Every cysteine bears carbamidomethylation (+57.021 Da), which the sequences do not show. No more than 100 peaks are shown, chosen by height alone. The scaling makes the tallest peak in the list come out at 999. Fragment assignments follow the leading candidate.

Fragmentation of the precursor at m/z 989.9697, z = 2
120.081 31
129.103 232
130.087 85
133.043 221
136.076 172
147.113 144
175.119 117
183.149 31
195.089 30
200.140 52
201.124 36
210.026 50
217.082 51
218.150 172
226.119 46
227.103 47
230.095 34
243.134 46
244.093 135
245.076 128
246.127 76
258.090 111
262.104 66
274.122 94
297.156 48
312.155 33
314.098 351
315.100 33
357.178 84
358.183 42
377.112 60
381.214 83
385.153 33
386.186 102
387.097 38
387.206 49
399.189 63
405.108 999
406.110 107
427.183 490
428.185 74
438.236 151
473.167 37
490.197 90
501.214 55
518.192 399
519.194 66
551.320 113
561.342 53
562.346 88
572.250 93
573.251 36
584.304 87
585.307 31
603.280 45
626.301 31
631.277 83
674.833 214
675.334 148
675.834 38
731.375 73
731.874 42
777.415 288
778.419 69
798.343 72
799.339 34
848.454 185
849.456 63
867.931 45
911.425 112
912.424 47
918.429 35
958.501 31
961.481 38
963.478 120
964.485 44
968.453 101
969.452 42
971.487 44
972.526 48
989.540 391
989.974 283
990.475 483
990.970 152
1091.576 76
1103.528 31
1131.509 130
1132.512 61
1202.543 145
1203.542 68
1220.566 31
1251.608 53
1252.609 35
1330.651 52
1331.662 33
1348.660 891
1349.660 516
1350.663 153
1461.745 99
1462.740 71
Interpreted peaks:
129.103: y1-H2O
130.087: y1-NH3
133.043: C(cam) immonium
136.076: Y immonium
147.113: y1
200.140: y2-H2O
201.124: y2-NH3
217.082: a2
218.150: y2
227.103: int PE
230.095: int PC-CO
243.134: int EL
245.076: b2
246.127: int CL-CO
258.090: int PC
274.122: int CL
377.112: a3
381.214: y3
386.186: int PCK
387.097: b3-H2O
387.206: int CLL
405.108: b3
406.110: b3 isotope
438.236: y4
490.197: a4
501.214: int PCKD
518.192: b4
519.194: b4 isotope
551.320: y5
572.250: int PCKDA
573.251: int PCKDA isotope
603.280: a5
626.301: y11^2+
631.277: b5
674.833: y12^2+
675.334: y12^2+ isotope
675.834: y12^2+ 2nd isotope
731.375: y13^2+
731.874: y13^2+ isotope
777.415: y7
778.419: y7 isotope
848.454: y8
849.456: y8 isotope
867.931: y15^2+
963.478: y9
964.485: y9 isotope
989.974: prec^2+
990.475: prec^2+ isotope
990.970: prec^2+ 2nd isotope
1091.576: y10
1251.608: y11
1252.609: y11 isotope
1330.651: y12-H2O
1331.662: y12-H2O isotope
1348.660: y12
1349.660: y12 isotope
1350.663: y12 2nd isotope
1461.745: y13
1462.740: y13 isotope
Rank 1: DECLLPCKDAPELGYAK - 0.99
Share of listed intensity explained: 71%; Cleavages seen: 14 of 16; From protein: Nuclear protein localization protein 4 homolog (NPLOC4, Q8TAT6); Location: 397-413; Observed mass: 1977.925 Da; Order not shown by the fragments: D1-E2, P11-E12

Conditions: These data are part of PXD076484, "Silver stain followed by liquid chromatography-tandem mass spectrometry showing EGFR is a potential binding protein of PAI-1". The origin of the sample is Homo sapiens. The sample: strain: Panc-1; material: pancreatic ductal adenocarcinoma cells; treatment: pull-down with bait Flag-PAI-1; extract: anti-Flag immunoprecipitate. Proteolysis was carried out with trypsin. MS2 spectra: HCD, acquired on Q Exactive Plus.